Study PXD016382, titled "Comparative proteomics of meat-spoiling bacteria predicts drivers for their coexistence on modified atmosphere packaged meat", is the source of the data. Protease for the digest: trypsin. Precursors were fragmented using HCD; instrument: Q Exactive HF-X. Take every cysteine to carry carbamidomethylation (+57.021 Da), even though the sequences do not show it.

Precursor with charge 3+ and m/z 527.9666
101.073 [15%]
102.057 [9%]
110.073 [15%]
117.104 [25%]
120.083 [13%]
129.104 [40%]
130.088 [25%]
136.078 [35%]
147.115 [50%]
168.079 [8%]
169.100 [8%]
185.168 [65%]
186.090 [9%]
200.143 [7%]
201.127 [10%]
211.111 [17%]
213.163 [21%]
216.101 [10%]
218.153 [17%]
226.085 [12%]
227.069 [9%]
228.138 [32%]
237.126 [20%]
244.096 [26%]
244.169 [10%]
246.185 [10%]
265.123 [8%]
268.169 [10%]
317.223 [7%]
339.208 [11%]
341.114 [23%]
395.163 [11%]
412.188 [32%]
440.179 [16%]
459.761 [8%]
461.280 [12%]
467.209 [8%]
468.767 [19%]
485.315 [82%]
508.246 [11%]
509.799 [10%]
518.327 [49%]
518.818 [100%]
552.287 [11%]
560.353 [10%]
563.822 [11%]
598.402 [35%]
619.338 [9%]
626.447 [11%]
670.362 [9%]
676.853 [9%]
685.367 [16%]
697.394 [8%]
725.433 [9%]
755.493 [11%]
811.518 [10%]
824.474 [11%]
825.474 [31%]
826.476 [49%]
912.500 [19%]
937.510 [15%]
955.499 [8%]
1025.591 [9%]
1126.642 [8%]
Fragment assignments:
147.115 y1 +K
461.280 y4 +SNI
560.353 y5 +V
825.474 y7 +QH
912.500 y8 +S
1025.591 y9 +L
1126.642 y10 +T
563.822 y10^2+
685.367 y12^2+ +NE
213.163 b2 +VL
129.104 y1-18
130.088 y1-17
619.338 y11-18^2+
676.853 y12-17^2+
185.168 a2
101.073 imm. Q
102.057 imm. E
110.073 imm. H
Proposed sequence: VLNETLSQHVSNIK
Conf.: confident, 99%
Monoisotopic mass: 1580.8522 Da
Mass error: +16.3 ppm
Explained intensity: 30%
Cleavages seen: 8 of 13
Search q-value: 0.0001
Further peaks fit a co-eluting peptide: QDNVIPAVAK, charge 2, m/z 527.81; its peaks: y2 218.153, b2 244.096, y3 317.223, y5 485.315, y6 598.402, y8 811.518